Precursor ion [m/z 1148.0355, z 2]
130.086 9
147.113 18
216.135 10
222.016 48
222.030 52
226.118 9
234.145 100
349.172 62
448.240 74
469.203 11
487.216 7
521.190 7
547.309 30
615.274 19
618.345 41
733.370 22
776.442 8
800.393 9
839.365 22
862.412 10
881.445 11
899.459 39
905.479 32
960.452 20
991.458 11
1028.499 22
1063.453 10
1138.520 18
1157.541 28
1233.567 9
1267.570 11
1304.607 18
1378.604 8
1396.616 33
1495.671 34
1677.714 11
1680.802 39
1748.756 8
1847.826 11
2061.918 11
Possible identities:
1. ATADQQGKVEEFEEDAVVDSK, confident, 99%
Formula: C96H151N25O40 | Monoisotopic mass: 2294.0550 Da | Share of listed intensity explained: 83% | Cleavages seen: 15 of 20 | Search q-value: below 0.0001 | Protein match: PGR5-like protein 1A, chloroplastic (KK1_002704, A0A151SNV3) | Taxon: Cajanus cajan | Measured neutral mass: 2294.056 Da
Fragment annotation:
- 147.113: y1
- 234.145: y2
- 349.172: y3
- 448.240: y4
- 547.309: y5
- 618.345: y6
- 733.370: y7
- 862.412: y8
- 991.458: y9
- 1138.520: y10
- 1267.570: y11
- 1396.616: y12
- 1495.671: y13
- 1680.802: y15
- 487.216: b5
- 615.274: b6
- 800.393: b8
- 899.459: b9
- 1028.499: b10
- 1157.541: b11
- 1304.607: b12
- 1677.714: b15
- 839.365: b15^2
- 1748.756: b16
- 1847.826: b17
- 2061.918: b19
- 130.086: y1-NH3
- 1378.604: y12-H2O
- 960.452: y17-NH3^2
- 226.118: b3-H2O
- 469.203: b5-H2O
- 881.445: b9-H2O
- 216.135: a3
- 521.190: internal-FEED

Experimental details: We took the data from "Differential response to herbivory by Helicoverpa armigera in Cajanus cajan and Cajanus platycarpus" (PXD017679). The specimen is from Cajanus cajan. Sample details: material: leaf. Proteolysis was carried out with trypsin. Spectrometer: Q Exactive HF.